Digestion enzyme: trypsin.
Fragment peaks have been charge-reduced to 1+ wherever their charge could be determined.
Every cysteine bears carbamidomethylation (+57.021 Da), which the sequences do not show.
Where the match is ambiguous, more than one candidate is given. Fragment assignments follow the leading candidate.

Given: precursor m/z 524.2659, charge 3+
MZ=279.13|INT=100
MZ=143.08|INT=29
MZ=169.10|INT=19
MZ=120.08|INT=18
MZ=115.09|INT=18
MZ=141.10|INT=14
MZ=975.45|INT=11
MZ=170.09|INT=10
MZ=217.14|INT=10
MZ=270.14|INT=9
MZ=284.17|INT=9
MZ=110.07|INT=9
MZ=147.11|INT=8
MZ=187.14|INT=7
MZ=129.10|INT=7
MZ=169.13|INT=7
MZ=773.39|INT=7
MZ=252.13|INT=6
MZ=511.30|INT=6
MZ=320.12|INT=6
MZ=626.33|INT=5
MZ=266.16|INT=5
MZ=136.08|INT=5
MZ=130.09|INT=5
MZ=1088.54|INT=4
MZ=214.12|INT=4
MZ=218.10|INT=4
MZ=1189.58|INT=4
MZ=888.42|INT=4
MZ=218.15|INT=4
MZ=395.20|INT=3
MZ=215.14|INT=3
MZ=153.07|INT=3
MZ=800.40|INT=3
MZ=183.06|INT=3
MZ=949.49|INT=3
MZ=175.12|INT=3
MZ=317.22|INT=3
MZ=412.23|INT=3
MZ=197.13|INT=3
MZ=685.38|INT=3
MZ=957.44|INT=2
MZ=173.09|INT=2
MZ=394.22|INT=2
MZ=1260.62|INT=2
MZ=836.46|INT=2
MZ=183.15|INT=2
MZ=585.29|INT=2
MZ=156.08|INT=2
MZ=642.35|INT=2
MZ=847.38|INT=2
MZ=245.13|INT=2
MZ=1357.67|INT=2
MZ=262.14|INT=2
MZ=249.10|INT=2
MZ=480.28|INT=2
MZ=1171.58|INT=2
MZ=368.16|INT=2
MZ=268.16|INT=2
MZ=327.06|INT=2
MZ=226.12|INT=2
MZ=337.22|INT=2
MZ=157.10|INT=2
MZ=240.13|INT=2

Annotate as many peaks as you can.
* 147.11 = y1
* 284.17 = y2
* 412.23 = y3
* 511.30 = y4
* 626.33 = y5
* 773.39 = y6
* 888.42 = y7
* 975.45 = y8
* 1088.54 = y9
* 1189.58 = y10
* 1260.62 = y11
* 1357.67 = y12
* 143.08 = b2
* 214.12 = b3
* 129.10 = y1-H2O
* 130.09 = y1-NH3
* 266.16 = y2-H2O
* 394.22 = y3-H2O
* 395.20 = y3-NH3
* 957.44 = y8-H2O
* 1171.58 = y10-H2O
* 115.09 = a2
* 240.13 = int(AAP)
* 252.13 = int(PAT-H2O)
* 270.14 = int(PAT)
* 585.29 = int(PATLSD)
* 110.07 = immonium H
* 120.08 = immonium F

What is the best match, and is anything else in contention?
AAAPATLSDFDVQHK, probability 99%

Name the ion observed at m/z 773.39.
Assignment for m/z 773.39: y6, i.e. the last 6 residues (FDVQHK), charge 1+.

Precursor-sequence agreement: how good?
m/z calculated: 524.2669. Resulting error: -1.8 ppm.

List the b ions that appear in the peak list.
b2 and b3.